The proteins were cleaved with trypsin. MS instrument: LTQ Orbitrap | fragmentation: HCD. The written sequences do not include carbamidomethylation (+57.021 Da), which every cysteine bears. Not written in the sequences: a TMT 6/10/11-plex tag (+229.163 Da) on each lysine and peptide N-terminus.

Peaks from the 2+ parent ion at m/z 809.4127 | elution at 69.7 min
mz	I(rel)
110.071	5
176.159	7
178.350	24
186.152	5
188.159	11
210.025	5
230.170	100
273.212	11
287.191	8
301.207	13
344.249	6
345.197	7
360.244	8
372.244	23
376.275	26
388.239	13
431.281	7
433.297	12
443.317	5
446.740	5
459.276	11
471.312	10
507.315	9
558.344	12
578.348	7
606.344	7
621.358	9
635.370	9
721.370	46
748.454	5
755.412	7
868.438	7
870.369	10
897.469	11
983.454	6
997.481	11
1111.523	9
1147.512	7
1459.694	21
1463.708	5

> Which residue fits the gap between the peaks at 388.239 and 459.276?
gap=71.037; residue=alanine (A); residue mass=71.037

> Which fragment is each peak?
230.170 → tag ion
721.370 → b5
376.275 → y1
388.239 → b2
459.276 → b3
897.469 → y5
997.481 → b7
1111.523 → b8
621.358 → y3
507.315 → y2
360.244 → a2
287.191 → b1
868.438 → b6
431.281 → a3
578.348 → a4
606.344 → b4

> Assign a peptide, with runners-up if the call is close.
GTAFDFENMK (good)